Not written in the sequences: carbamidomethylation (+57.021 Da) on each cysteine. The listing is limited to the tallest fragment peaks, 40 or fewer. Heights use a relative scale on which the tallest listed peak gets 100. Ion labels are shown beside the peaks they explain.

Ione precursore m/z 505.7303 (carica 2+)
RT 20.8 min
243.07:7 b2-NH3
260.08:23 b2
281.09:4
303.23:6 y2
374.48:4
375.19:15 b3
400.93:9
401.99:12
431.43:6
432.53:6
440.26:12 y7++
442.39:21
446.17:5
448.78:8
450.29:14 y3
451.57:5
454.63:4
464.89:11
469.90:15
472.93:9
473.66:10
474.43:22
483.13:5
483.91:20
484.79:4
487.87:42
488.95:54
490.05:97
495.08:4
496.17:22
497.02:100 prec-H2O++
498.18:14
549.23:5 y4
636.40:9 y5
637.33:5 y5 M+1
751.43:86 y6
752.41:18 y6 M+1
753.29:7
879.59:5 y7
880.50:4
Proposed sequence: MQDSVM(ox)QR
Conf.: 0.99
Modifications: oxidation on M6
Monoisotopic mass: 1009.4321 Da
Precursor mass error: +13.8 ppm
Backbone bonds with an ion: 6 of 7
Stretches of unproven order: Q7-R8

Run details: Label-free quantitative proteomics of the free-living diazotroph Azotobacter chroococcum grown under nitrogen-fixing (diazotrophic) and/or phosphorus-mobilizing conditions. Cells were sampled at matched growth and consumption rates to compare proteome changes between conditions. The dataset was later reanalysed to test how statistical methods affect functional enrichment. Cells washed in phosphate buffer, sonicated, proteins precipitated with 2D Clean-Up kit, resuspended in urea buffer; label-free LC-MS/MS on Orbitrap Fusion. Recorded for this sample: organism: Azotobacter chroococcum; strain: NCIMB 8003; material: cells. The proteins were cleaved with trypsin. Note that the data were acquired on Orbitrap Fusion with CID fragmentation. MS2 resolution: low (0.5 m/z tolerance).